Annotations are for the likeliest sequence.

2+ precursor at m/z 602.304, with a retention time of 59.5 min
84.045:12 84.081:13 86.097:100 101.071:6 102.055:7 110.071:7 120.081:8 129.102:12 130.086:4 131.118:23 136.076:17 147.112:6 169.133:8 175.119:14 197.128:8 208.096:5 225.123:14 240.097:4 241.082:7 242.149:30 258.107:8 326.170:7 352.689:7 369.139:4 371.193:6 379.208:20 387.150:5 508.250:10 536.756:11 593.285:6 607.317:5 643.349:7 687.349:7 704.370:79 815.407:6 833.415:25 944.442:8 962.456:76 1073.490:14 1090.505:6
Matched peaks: 84.045 -> immonium E-H2O; 86.097 -> immonium L/I; 101.071 -> immonium Q; 102.055 -> immonium E; 120.081 -> immonium F; 169.133 -> int(PV-CO); 175.119 -> y1; 197.128 -> int(PV); 225.123 -> b2-NH3; 240.097 -> int(QE-H2O); 242.149 -> b2; 258.107 -> int(QE); 326.170 -> int(EPV); 352.689 -> y6^2+; 369.139 -> int(QEE-H2O); 371.193 -> b3; 379.208 -> y3; 387.150 -> int(QEE); 508.250 -> y4; 536.756 -> y9-H2O^2+; 607.317 -> y5; 687.349 -> y6-NH3; 704.370 -> y6; 815.407 -> y7-H2O; 833.415 -> y7; 944.442 -> y8-H2O; 962.456 -> y8; 1073.490 -> y9-NH3; 1090.505 -> y9
Hits:
1. IQEEPVEGFR, 99%
Modified residues: none; Calculated monoisotopic mass: 1202.5932 Da; Share of listed intensity explained: 83%; From protein: UBE2R (MEDL_13984, A0A8S3QU54); Precursor neutral mass: 1202.593 Da; Residues whose order the peaks leave open: G8-F9

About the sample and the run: Derived from Mytilus edulis. Sample conditions: material: digestive gland mitochondria; extract: phosphoprotein enrichment; treatment: hypoxia-reoxygenation (10 min anoxia, 15 min reoxygenation). Protein cleavage by trypsin. Measured on Q Exactive.